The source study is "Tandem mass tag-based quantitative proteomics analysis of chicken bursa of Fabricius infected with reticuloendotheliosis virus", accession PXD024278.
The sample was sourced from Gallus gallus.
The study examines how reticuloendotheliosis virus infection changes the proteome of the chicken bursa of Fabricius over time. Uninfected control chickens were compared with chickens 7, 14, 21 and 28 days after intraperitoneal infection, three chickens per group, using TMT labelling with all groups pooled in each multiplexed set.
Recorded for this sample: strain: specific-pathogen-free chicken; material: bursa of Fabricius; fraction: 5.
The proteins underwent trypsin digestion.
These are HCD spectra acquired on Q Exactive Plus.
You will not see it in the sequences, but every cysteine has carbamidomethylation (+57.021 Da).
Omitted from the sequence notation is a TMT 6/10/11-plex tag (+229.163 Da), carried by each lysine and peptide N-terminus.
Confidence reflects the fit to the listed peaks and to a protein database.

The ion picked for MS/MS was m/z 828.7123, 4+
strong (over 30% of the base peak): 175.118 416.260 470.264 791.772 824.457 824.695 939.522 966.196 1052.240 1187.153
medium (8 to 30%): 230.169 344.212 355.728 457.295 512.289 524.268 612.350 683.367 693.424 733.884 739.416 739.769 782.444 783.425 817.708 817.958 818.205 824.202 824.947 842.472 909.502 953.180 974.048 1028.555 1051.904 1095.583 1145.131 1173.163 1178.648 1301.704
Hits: {"NLPRPSEVNETVLRPVNVEPPLTDLQR": "99%"}
Modifications: only the fixed ones
Formula: C142[13C]4H244N41[15N]O45
Calculated monoisotopic mass: 3310.8200 Da
Intensity explained: 74%
Protein match: Cell division cycle 5 like (CDC5L, A0A8V0XY25)
Location: 1151-1177
Measured neutral mass: 3310.820 Da
Order taken from the database: P3-R4, P5-E7, V8-E10, L13-R14, P15-E19, P21-D24, L25-Q26
Explained peaks: y1 175.12, y3 416.26, y7 842.47, y8 939.52, y8++ 470.26, y17++ 974.05, y20++ 1145.13, b1 344.21, b2 457.30, b4++ 355.73, b7++ 512.29, b10++ 683.37, b11++ 733.88, b12++ 783.43, b14+++ 612.35, b19++ 1187.15, b19+++ 791.77, b24+++ 966.20, b4-NH3 693.42, b14-NH3++ 909.50, b19-NH3++ 1178.65, precursor-H2O++++ 824.20, precursor-NH3++++ 824.46, internal PPLTD 524.27, tag ion 230.17